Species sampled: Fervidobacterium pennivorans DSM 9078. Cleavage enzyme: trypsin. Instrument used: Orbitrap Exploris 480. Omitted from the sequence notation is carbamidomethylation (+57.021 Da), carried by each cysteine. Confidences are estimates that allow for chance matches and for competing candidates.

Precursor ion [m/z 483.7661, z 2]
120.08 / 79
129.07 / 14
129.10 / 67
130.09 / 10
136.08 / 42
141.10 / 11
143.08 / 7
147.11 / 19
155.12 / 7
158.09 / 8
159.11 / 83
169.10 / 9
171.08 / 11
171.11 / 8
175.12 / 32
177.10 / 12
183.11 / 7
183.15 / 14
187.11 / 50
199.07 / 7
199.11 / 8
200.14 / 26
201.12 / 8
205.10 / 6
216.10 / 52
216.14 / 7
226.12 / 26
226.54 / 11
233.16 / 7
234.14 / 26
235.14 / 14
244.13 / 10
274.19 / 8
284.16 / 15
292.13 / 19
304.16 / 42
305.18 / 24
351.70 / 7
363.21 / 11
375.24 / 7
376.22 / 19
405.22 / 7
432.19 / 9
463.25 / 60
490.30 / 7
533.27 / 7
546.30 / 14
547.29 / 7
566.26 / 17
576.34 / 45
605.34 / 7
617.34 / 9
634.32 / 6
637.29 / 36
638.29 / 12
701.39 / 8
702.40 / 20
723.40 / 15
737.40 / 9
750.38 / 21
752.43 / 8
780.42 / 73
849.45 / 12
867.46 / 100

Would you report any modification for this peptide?
No, none.

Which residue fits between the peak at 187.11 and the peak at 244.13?
Between the peaks lies a gap of 57.02, matching glycine (G), for which the residue mass is 57.02.

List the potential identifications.
VSGFISAASK (prob. 99%)

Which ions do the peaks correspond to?
867.46	y9
159.11	a2
120.08	imm F
780.42	y8
129.10	y1-H2O
463.25	y5
187.11	b2
576.34	y6
226.12	b3-H2O
234.14	y2
305.18	y3
292.13	SGF internal
147.11	y1
376.22	y4
723.40	y7
177.10	GF-CO internal
849.45	y9-H2O
130.09	y1-NH3
244.13	b3
169.10	b2-H2O
201.12	IS internal
216.14	a3
183.11	IS-H2O internal
143.08	AA internal
205.10	GF internal

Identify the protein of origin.
histidine kinase (Ferpe_1664, H9UDX9), residues 592 to 601.